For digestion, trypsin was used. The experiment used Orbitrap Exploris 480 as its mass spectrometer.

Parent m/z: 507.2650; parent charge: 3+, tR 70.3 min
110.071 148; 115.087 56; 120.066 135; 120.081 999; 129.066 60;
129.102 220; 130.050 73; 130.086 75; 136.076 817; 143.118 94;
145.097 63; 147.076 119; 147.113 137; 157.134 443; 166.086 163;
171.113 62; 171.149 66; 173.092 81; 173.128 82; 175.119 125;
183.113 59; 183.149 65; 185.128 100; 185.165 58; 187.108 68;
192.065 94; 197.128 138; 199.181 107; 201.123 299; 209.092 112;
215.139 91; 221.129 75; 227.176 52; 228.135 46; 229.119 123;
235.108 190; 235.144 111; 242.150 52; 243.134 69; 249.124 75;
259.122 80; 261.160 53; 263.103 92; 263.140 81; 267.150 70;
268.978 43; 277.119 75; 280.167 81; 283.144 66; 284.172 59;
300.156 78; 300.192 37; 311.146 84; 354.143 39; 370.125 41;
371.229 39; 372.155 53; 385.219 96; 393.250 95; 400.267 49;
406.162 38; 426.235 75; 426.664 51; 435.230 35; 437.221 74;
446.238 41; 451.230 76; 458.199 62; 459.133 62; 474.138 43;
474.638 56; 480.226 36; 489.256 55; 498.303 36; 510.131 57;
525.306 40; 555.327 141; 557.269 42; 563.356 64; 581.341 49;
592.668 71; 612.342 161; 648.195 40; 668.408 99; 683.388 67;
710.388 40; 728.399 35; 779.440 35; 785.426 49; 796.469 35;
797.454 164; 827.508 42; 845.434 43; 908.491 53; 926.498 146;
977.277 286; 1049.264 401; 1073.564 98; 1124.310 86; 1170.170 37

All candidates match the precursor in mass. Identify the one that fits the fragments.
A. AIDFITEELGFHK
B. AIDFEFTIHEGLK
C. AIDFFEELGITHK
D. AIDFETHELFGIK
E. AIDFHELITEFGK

C, i.e. AIDFFEELGITHK. Matching the b and y ions to the spectrum gives 5 for A, 5 for B, 11 for C, 4 for D and 4 for E.

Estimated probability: 0.99
Ions assigned: {"110.071": "immonium H", "120.081": "immonium F", "129.102": "y1-H2O", "130.086": "y1-NH3", "147.113": "y1", "157.134": "a2", "185.128": "b2", "267.150": "y2-NH3", "284.172": "y2", "300.156": "b3", "385.219": "y3", "406.162": "internal FEE", "498.303": "y4", "555.327": "y5", "668.408": "y6", "779.440": "y7-H2O", "797.454": "y7", "908.491": "y8-H2O", "926.498": "y8", "1073.564": "y9"}